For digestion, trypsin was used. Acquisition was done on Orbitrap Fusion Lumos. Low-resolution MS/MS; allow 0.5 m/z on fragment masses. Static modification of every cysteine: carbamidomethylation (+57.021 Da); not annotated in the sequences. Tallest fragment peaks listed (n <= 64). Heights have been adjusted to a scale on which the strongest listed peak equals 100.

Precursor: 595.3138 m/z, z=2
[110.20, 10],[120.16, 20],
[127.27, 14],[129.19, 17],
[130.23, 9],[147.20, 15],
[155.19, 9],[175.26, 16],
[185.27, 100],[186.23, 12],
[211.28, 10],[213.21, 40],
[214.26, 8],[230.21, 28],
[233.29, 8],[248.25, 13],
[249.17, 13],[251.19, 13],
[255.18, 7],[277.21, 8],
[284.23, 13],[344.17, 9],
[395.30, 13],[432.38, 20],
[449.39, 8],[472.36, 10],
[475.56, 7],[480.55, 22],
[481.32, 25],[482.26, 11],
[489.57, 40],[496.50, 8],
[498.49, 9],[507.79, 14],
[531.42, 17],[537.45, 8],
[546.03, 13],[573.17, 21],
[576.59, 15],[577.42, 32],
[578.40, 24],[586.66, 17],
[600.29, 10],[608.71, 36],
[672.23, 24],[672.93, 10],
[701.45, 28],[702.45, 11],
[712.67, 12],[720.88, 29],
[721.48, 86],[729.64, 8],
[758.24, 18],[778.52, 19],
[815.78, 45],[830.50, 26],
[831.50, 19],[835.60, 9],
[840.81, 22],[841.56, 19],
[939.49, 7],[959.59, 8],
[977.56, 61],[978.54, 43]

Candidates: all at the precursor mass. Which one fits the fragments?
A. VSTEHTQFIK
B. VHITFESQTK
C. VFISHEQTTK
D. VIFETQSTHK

Option D: VIFETQSTHK. Compare the matched b and y ions: 3 for A, 4 for B, 6 for C and 10 for D.

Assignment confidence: near certain, 99%
Labelled peaks: 185.27 is a2 | 977.56 is y8 | 978.54 is y8 iso1 | 213.21 is b2 | 489.57 is y8²⁺ | 701.45 is y6 | 830.50 is y7 | 120.16 is Imm-F | 586.66 is precursor-H2O²⁺ | 129.19 is y1-H2O | 147.20 is y1 | 546.03 is y9²⁺ | 284.23 is y2 | 702.45 is y6 iso1 | 110.20 is Imm-H | 472.36 is y4 | 600.29 is y5